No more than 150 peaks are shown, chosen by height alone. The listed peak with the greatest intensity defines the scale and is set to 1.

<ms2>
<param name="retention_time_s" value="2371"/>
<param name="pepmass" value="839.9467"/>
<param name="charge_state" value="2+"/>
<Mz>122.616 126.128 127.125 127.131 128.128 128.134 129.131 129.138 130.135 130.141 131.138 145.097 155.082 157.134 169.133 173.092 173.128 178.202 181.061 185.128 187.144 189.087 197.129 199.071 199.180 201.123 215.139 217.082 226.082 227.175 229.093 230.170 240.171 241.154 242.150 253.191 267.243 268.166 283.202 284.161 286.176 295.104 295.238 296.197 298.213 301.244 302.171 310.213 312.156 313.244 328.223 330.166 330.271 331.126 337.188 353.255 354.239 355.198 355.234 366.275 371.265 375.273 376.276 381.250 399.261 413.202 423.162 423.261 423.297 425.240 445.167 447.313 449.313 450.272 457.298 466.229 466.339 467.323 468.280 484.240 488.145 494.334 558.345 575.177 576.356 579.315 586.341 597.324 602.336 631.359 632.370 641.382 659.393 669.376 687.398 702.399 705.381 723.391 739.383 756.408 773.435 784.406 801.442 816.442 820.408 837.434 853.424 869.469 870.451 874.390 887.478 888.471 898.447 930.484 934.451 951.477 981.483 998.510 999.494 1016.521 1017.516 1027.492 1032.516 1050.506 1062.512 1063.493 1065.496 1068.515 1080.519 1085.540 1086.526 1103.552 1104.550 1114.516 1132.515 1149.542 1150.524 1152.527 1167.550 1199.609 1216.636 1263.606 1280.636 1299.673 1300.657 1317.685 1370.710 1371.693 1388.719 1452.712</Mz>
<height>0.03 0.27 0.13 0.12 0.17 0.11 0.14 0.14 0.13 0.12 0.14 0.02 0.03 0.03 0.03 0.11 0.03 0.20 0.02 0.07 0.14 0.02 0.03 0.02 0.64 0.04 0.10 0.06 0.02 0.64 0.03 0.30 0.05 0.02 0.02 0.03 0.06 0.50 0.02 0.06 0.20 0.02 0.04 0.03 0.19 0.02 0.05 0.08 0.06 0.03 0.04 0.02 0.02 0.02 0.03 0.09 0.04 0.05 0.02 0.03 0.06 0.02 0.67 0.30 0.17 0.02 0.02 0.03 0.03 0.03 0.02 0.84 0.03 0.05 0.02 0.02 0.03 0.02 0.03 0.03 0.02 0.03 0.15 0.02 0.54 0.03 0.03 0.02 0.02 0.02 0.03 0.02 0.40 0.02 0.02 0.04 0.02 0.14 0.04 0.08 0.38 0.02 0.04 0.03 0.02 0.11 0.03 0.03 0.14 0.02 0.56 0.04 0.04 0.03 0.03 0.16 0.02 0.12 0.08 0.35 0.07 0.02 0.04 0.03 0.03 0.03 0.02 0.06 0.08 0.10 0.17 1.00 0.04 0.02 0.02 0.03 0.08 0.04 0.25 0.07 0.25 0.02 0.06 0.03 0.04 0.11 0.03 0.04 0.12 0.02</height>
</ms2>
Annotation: y1 +K[TMT6plex] (376.276) | y2 +A (447.313) | y3 +E (576.356) | y4 +M[Oxidation] (723.391) | y5 +N (837.434) | y6 +N (951.477) | y7 +E (1080.519) | y8 +S (1167.550) | y9 +L (1280.636) | y11 +AT (1452.712) | b2 +IL (227.175) | b3 +A (298.213) | b4 +T (399.261) | y3-H2O (558.345) | y4-CH4SO (659.393) | y4-H2O (705.381) | y5-CH4SO (773.435) | y5-NH3 (820.408) | y6-CH4SO (887.478) | y6-NH3 (934.451) | y7-CH4SO (1016.521) | y7-H2O (1062.512) | y7-NH3 (1063.493) | y8-CH4SO (1103.552) | y8-H2O (1149.542) | y8-NH3 (1150.524) | y9-CH4SO (1216.636) | y9-NH3 (1263.606) | y10-CH4SO (1317.685) | y11-CH4SO (1388.719) | b4-H2O (381.250) | b5-H2O (494.334) | b10-H2O (1085.540) | a2 (199.180) | a4 (371.265) | int AT-CO (145.097) | int AT-H2O (155.082) | int LA-CO (157.134) | int AT (173.092) | int LS-CO (173.128) | int LA (185.128) | int TL-CO (187.144) | int SE-CO (189.087) | int TL-H2O (197.129) | int SE-H2O (199.071) | int LS (201.123) | int TL (215.139) | int SE (217.082) | int NN (229.093) | int LAT-H2O (268.166) | int TLS-H2O (284.161) | int LAT (286.176) | int TLS (302.171) | int LSE-H2O (312.156) | int LSE (330.166) | int SEN (331.126) | int SENN (445.167) | intact tag (230.170) | reporter ion (126.128) | reporter ion (127.125) | reporter ion (127.131) | reporter ion (128.128) | reporter ion (128.134) | reporter ion (129.131) | reporter ion (129.138) | reporter ion (130.135) | reporter ion (130.141) | reporter ion (131.138) | y7-CH4SO iso1 (1017.516) | y8-CH4SO iso1 (1104.550)
Proposed peptides:
1. ILATLSENNM[Oxidation]EAK[TMT6plex], probability 0.99
Elemental formula: C68[13C]4H124N17[15N]O25S
Calculated monoisotopic mass: 1677.8810 Da
Precursor error: -1.3 ppm
Explained intensity: 80%
From protein: Large ribosomal subunit protein mL46 (Mrpl46, Q9EQI8)
Protein positions: 189-201
Protein's organism: Mus musculus
Neutral mass: 1677.879 Da
Order not fixed by the main ion series: none

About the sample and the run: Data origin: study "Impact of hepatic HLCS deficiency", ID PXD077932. Taxon: Mus musculus. Experimental condition: run type: fraction series; material: liver; genotype: Hlcs floxed; time: 24 h fasted; tmt mix: eGFP-injected control and iCre-injected Hlcs liver knockout; fraction: 15. The protease used was trypsin. Which instrument and fragmentation? Orbitrap Fusion Lumos and HCD.